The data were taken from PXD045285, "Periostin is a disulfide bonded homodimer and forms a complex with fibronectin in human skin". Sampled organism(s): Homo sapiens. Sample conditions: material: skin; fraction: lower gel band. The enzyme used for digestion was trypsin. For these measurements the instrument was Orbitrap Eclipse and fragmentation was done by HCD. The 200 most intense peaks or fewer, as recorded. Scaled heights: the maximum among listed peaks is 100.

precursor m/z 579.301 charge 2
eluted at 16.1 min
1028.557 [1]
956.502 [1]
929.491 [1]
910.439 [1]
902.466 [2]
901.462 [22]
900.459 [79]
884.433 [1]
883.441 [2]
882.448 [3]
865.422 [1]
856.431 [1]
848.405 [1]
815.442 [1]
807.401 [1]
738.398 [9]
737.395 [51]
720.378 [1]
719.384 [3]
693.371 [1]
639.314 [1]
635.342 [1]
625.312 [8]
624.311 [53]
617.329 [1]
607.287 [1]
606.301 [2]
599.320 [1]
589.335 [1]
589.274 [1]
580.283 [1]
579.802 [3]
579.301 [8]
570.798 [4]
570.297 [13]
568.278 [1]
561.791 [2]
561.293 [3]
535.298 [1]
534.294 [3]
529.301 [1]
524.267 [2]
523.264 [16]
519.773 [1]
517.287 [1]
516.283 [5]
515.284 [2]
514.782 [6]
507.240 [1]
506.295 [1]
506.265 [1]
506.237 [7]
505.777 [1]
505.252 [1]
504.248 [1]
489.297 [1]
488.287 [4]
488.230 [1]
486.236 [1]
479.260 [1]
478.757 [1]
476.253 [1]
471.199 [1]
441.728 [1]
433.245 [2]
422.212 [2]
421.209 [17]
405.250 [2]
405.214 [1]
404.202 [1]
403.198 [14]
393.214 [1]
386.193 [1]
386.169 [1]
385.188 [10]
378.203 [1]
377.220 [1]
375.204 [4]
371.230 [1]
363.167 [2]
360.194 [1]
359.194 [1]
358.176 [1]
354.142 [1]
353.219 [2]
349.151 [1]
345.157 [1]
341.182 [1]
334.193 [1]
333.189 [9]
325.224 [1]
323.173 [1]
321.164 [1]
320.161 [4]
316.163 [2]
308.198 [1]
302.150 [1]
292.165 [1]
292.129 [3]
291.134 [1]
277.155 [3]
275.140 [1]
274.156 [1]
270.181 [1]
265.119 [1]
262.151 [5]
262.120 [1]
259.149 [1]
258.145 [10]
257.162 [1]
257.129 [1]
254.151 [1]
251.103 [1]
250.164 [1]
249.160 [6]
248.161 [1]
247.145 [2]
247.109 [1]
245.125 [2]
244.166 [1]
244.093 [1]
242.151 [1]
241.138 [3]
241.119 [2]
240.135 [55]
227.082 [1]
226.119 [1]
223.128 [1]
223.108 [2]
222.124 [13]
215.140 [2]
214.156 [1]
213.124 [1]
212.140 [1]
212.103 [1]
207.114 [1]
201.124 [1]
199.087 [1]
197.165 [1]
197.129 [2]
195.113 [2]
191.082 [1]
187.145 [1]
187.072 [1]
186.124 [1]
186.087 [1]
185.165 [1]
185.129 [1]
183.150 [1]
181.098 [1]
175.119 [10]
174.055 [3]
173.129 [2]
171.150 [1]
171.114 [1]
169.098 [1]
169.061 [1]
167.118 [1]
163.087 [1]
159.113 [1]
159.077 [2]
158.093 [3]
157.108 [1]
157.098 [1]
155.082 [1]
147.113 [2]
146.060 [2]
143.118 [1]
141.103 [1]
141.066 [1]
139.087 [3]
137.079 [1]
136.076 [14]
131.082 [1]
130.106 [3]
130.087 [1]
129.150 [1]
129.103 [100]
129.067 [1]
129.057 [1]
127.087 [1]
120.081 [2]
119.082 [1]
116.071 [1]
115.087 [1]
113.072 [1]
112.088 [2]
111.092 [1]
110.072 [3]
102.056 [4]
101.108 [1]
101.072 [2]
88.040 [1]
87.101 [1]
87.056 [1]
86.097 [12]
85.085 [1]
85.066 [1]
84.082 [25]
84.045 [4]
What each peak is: 84.045 immonium E-H2O, 84.082 immonium K-NH3, 85.085 immonium K-NH3 M+1, 86.097 immonium L/I, 87.101 immonium L/I M+1, 101.108 immonium K, 102.056 a1, 112.088 immonium R-NH3, 131.082 internal-AS-CO, 136.076 immonium Y, 137.079 immonium Y M+1, 141.066 internal-AS-H2O, 157.108 y1-H2O, 158.093 y1-NH3, 159.077 internal-AS, 175.119 y1, 187.145 internal-LT-CO, 197.129 internal-LT-H2O, 215.140 internal-LT, 240.135 b2-H2O, 241.119 b2-NH3, 241.138 b2-H2O M+1, 245.125 y2-NH3, 249.160 internal-YL-CO, 250.164 internal-YL-CO M+1, 258.145 b2, 259.149 b2 M+1, 262.120 internal-W(kyn)A, 262.151 y2, 277.155 internal-YL, 292.129 internal-TW(kyn), 292.165 internal-KY, 316.163 y3-NH3, 333.189 y3, 334.193 y3 M+1, 345.157 internal-TW(kyn)A-H2O, 349.151 internal-W(kyn)AS, 360.194 y6-H2O++, 363.167 internal-TW(kyn)A, 378.203 internal-YLT, 393.214 a3, 403.198 b3-H2O, 404.202 b3-H2O M+1, 405.214 internal-LTW(kyn), 405.250 internal-KYL, 421.209 b3, 422.212 b3 M+1, 441.728 y7-H2O++, 476.253 internal-LTW(kyn)A, 505.252 y4-H2O, 505.777 y8-H2O++, 506.237 y4-NH3, 506.265 y8-NH3++, 506.295 a4, 507.240 y4-NH3 M+1, 514.782 y8++, 515.284 y8++ M+1, 516.283 b4-H2O, 517.287 b4-H2O M+1, 523.264 y4, 524.267 y4 M+1, 534.294 b4, 535.298 b4 M+1, 568.278 internal-YLTW(kyn), 570.297 parent-H2O++, 570.798 parent-H2O++ M+1, 579.301 parent++, 579.802 parent++ M+1, 606.301 y5-H2O, 607.287 y5-NH3, 617.329 b5-H2O, 624.311 y5, 625.312 y5 M+1, 635.342 b5, 719.384 y6-H2O, 737.395 y6, 738.398 y6 M+1, 807.401 b6-H2O, 882.448 y7-H2O, 900.459 y7, 901.462 y7 M+1, 902.466 y7 M+2, 1028.557 y8
Hits:
1) EKYLTW(kyn)ASR - 0.90
Calculated monoisotopic mass: 1156.5877 Da
Share of listed intensity explained: 69%
Backbone bonds with an ion: 8 of 8
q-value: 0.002